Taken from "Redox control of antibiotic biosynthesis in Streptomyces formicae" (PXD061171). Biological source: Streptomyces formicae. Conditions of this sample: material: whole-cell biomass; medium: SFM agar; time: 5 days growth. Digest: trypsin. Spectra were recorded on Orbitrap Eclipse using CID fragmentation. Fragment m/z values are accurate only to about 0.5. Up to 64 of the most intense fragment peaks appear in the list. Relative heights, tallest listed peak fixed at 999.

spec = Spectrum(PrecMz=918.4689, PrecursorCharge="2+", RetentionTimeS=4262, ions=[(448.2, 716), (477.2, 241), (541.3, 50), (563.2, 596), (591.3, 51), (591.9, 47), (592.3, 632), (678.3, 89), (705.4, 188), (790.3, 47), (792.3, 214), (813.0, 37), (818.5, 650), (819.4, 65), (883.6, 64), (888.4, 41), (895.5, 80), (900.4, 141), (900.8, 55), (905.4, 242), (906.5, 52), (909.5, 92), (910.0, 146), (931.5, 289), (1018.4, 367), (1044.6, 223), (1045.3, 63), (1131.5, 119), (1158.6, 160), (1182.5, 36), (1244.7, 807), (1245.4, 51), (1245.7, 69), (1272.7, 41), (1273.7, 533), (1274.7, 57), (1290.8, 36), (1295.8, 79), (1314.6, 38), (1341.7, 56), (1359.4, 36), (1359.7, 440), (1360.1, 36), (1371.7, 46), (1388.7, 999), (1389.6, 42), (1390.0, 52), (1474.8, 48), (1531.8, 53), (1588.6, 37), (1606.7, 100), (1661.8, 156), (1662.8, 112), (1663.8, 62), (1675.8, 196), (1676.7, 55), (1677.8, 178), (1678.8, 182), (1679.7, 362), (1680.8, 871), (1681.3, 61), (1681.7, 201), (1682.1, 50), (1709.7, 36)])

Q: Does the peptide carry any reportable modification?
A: Yes. Modification entry: a TMTpro tag on the N-terminus.

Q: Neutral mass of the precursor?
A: 1834.923 Da, obtained as 2 × (m/z − 1.00728).

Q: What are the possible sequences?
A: (tmtpro)-GDDLIILNDDGSER
Certainty: very strong

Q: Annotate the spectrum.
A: y4 = 448.2, y5 = 563.2, y6 = 678.3, y7 = 792.3, y8 = 905.4, y9 = 1018.4, y10 = 1131.5, y11 = 1244.7, y12 = 1359.7, y13 = 1474.8, b2 = 477.2, b3 = 592.3, b4 = 705.4, b5 = 818.5, b6 = 931.5, b7 = 1044.6, b8 = 1158.6, b9 = 1273.7, b10 = 1388.7, b13 = 1661.8, y8-17 = 888.4, y12-18 = 1341.7, b10-17 = 1371.7, prec-18^2 = 909.5, b5+i = 819.4, y8+i = 906.5, b9+i = 1274.7, b10+i = 1389.6, b13+i = 1662.8

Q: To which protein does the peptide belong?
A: Methionine synthase (KY5_1460c, A0A291Q4M2), residues 1010 to 1023.

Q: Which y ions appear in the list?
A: y4, y5, y6, y7, y8, y9, y10, y11, y12 and y13.

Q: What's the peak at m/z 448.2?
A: Ion: y4. m/z: 448.2. Corresponds to the last 4 residues (GSER), charge 1+.